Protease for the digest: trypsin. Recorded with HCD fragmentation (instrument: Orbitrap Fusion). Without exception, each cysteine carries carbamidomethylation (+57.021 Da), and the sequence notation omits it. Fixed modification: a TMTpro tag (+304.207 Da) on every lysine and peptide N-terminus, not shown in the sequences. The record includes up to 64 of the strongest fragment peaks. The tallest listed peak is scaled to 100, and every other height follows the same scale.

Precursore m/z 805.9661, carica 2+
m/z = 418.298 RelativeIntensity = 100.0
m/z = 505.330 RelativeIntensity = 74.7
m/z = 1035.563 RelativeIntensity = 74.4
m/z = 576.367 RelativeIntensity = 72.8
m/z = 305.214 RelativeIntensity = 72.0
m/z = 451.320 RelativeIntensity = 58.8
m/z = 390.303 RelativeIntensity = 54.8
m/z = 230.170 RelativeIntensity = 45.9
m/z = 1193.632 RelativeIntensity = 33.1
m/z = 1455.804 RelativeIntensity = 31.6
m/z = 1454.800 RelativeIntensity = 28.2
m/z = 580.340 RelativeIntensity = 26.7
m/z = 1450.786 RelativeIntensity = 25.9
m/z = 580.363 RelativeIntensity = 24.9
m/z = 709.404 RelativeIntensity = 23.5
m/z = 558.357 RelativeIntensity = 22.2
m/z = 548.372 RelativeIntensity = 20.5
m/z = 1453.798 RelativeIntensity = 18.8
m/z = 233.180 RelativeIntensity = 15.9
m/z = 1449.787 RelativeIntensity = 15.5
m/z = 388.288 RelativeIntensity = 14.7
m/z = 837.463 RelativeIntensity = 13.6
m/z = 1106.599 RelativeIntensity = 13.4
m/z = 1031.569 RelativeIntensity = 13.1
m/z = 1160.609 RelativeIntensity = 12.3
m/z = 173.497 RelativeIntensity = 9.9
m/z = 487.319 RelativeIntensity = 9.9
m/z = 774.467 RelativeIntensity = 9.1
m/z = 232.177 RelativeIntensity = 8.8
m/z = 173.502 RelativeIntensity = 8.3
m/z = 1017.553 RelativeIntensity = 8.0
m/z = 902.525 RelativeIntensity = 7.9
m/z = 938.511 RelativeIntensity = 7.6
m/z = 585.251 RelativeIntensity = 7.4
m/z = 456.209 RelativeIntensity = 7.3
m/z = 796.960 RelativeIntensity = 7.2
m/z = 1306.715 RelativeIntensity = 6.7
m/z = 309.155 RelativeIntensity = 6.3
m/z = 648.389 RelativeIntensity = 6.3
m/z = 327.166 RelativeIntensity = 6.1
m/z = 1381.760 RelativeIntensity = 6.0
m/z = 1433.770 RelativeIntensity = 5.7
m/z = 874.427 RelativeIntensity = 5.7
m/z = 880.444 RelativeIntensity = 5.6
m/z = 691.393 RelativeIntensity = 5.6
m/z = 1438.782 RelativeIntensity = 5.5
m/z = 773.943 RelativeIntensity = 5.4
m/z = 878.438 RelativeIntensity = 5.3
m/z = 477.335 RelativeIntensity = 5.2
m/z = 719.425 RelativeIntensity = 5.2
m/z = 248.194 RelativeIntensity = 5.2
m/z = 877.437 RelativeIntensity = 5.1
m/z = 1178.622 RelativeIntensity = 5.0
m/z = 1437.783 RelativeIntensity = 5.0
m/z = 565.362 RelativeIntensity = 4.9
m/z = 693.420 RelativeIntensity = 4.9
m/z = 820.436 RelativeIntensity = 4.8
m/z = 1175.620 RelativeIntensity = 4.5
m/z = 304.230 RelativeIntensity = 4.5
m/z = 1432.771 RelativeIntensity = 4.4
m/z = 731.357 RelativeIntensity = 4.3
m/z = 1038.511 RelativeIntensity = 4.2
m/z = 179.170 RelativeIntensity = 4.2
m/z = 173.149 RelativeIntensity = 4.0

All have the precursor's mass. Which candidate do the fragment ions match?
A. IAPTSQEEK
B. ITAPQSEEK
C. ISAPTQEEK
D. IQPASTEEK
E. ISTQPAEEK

C, which is ISAPTQEEK. b and y ions matched: 10 for A, 8 for B, 15 for C, 8 for D and 10 for E.

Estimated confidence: 99%
Explained peaks: [(418.298, "b1"), (505.330, "b2"), (1035.563, "y6"), (576.367, "b3"), (305.214, "cleaved tag"), (451.320, "y1"), (390.303, "a1"), (1193.632, "y8"), (580.363, "y2"), (709.404, "y3"), (558.357, "b3-H2O"), (548.372, "a3"), (837.463, "y4"), (1106.599, "y7"), (1031.569, "b7"), (1160.609, "b8"), (487.319, "b2-H2O"), (774.467, "b5"), (1017.553, "y6-H2O"), (902.525, "b6"), (938.511, "y5"), (585.251, "int PTQEE"), (456.209, "int PTQE"), (796.960, "parent-H2O++"), (309.155, "int PTQ-H2O"), (327.166, "int PTQ"), (691.393, "y3-H2O"), (477.335, "a2"), (820.436, "y4-NH3"), (1175.620, "y8-H2O")]